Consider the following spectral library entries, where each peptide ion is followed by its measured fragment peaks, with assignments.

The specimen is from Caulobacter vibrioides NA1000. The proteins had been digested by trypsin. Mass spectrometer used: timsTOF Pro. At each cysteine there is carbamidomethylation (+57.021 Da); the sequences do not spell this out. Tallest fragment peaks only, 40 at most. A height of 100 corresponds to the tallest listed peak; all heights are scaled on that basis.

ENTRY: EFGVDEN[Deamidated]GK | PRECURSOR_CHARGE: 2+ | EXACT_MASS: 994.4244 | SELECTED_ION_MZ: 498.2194
|M/Z|intensity|label|
|---:|---:|---:|
|204.131|3.1|y2|
|231.113|11.0||
|249.122|18.6|a2|
|259.105|7.2|b2-H2O|
|263.102|2.2||
|288.133|2.8||
|301.149|3.6|y3-H2O|
|316.128|3.3|b3-H2O|
|319.159|21.0|y3|
|319.166|7.0||
|334.137|1.9|b3|
|360.107|1.7||
|387.203|17.8||
|401.167|1.8|int(GVDE)|
|412.184|1.7||
|415.199|3.5|b4-H2O|
|417.124|1.7|int(DEN[Deamidated]G)|
|430.192|11.3|y4-H2O|
|432.257|6.4||
|445.797|2.0||
|448.203|23.8|y4|
|483.212|2.2||
|516.193|2.9||
|527.209|3.1||
|543.324|2.3||
|545.216|15.8|y5-H2O|
|561.297|8.5||
|563.231|100.0|y5|
|648.328|9.7||
|649.323|1.6||
|662.299|18.2|y6|
|701.305|7.2|y7-H2O|
|719.293|2.6||
|719.321|73.7|y7|
|735.364|21.3||
|755.406|2.1||
|832.383|3.1||
|850.392|9.6||
|866.387|7.7|y8|
|979.438|2.3||
END
Estimated confidence: very high, 98%

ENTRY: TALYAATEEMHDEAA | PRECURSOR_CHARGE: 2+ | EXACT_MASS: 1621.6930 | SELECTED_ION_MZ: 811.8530
|M/Z|intensity|label|
|---:|---:|---:|
|245.079|23.2|int(DE)|
|285.204|17.9||
|286.175|40.4|b3|
|330.513|18.2||
|357.208|18.7||
|428.247|21.1||
|449.238|33.7|b4|
|519.295|18.9||
|520.281|42.1|b5|
|542.221|39.0|y5|
|557.264|27.3||
|573.302|45.2|b6-H2O|
|578.719|18.2||
|588.749|32.1||
|591.311|39.2|b6|
|595.644|18.2||
|609.806|18.9||
|645.823|31.1||
|692.356|23.0|b7|
|731.816|35.6|b13++|
|790.795|18.9||
|802.305|30.4|y7|
|843.298|22.0||
|872.306|22.5||
|905.413|22.5||
|925.334|22.3||
|931.348|28.5|y8|
|932.357|46.9||
|943.344|29.9||
|1014.398|25.4|y9-H2O|
|1032.386|100.0|y9|
|1103.431|31.1|y10|
|1123.572|19.1||
|1174.467|52.6|y11|
|1337.518|36.1|y12|
|1533.661|58.8|b14|
|1621.721|61.2||
|1623.719|42.6||
|1624.793|42.1||
|1624.808|46.4||
END
Estimated confidence: very high, 99%

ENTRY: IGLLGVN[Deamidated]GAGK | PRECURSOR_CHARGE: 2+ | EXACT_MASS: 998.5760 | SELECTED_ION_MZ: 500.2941
|M/Z|intensity|label|
|---:|---:|---:|
|246.182|11.5||
|284.196|17.5|b3|
|332.193|10.1|y4|
|341.224|6.5||
|359.268|16.8||
|369.217|12.2||
|369.282|9.1||
|386.163|7.6||
|397.213|5.9||
|441.267|10.2||
|445.800|6.7||
|447.220|28.1|y5|
|451.761|6.6||
|460.770|21.4||
|488.308|30.0||
|492.264|10.3||
|493.279|10.2||
|546.280|8.6|y6|
|557.688|6.3||
|574.350|16.1||
|587.378|40.2||
|603.299|36.7||
|603.309|47.0|y7|
|624.343|8.3||
|625.397|6.0||
|687.446|28.7||
|699.390|5.7||
|700.458|14.6||
|716.393|64.1|y8|
|743.416|28.6||
|771.499|8.8||
|790.385|33.4||
|800.517|10.1||
|829.477|33.1|y9|
|837.459|7.4||
|871.545|12.0||
|886.495|40.4|y10|
|887.522|5.7||
|920.506|16.9||
|981.596|100.0||
END
Estimated confidence: very high, 99%